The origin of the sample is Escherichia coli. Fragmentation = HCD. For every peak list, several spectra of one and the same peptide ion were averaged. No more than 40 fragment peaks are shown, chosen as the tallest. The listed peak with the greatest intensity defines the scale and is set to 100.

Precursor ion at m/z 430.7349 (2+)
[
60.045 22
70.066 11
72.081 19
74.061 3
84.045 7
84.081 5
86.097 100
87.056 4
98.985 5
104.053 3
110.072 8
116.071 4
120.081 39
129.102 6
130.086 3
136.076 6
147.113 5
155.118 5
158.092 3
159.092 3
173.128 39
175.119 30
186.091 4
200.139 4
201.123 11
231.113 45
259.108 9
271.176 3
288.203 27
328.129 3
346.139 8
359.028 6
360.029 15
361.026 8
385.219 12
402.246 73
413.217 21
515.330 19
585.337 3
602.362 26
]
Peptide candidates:
  Q(-17.03)FSLNLR [high]
Formula: C39H61N11O11 | Calculated monoisotopic mass: 859.4552 Da | Explained intensity: 77% | Protein match: NADP-dependent 3-hydroxy acid dehydrogenase YdfG (ydfG, P39831)
Fragment assignments:
- imm(S), 60.045
- a1+, 84.045
- imm(L/I), 86.097
- imm(N), 87.056
- imm(F), 120.081
- y1-NH3+, 158.092
- internal SL-CO, 173.128
- y1+, 175.119
- internal SL, 201.123
- a2+, 231.113
- b2+, 259.108
- y2-NH3+, 271.176
- y2+, 288.203
- b3-H2O+, 328.129
- b3+, 346.139
- y3-NH3+, 385.219
- y3+, 402.246
- y4+, 515.330
- y5-NH3+, 585.337
- y5+, 602.362